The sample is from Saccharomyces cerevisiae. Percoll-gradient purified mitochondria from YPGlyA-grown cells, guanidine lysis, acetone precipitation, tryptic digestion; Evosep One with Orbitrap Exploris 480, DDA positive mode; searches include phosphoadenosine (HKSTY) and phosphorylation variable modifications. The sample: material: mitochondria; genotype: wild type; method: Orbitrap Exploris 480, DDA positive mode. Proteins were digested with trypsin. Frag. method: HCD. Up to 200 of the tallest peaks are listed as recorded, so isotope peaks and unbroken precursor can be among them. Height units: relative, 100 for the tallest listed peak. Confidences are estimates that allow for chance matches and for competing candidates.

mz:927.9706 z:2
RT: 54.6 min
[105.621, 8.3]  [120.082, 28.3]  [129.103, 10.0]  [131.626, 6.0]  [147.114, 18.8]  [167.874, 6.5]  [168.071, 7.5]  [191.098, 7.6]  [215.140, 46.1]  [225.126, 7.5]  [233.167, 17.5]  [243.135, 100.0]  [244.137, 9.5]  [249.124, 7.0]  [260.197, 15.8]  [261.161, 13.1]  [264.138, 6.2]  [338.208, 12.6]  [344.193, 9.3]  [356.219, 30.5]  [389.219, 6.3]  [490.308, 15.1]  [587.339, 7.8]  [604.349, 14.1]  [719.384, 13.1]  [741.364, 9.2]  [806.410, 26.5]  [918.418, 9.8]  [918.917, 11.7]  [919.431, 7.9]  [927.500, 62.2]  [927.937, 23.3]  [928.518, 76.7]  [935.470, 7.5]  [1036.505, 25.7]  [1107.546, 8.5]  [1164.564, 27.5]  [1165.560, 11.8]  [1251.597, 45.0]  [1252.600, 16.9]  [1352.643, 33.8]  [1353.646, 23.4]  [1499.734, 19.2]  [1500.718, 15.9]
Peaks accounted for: 147.114 y1, 260.197 y2, 490.308 y4, 604.349 y5, 719.384 y6, 806.410 y7, 935.470 y8, 1036.505 y9, 1107.546 y10, 1164.564 y11, 1352.643 y13, 1499.734 y14, 243.135 b2, 356.219 b3, 1251.597 b12, 129.103 y1-18, 918.418 y8-17, 741.364 y14-18^2, 225.126 b2-18, 338.208 b3-18, 215.140 a2, 233.167 int IF-28, 249.124 int FT, 261.161 int IF, 120.082 imm F, 244.137 b2 M+1, 1165.560 y11 M+1, 1252.600 b12 M+1, 1353.646 y13 M+1
Best match: EIIFTSGATESN[+0.9840]NMVLK
Match confidence: 0.80
Alternatives: EIIFTSGATESNN[+0.9840]MVLK (confidence 0.15)
The peaks do not settle the modification site.
Protein match: Cysteine desulfurase, mitochondrial (NFS1, P25374) | Position in protein: 161-177 | Precursor neutral mass: 1853.927 Da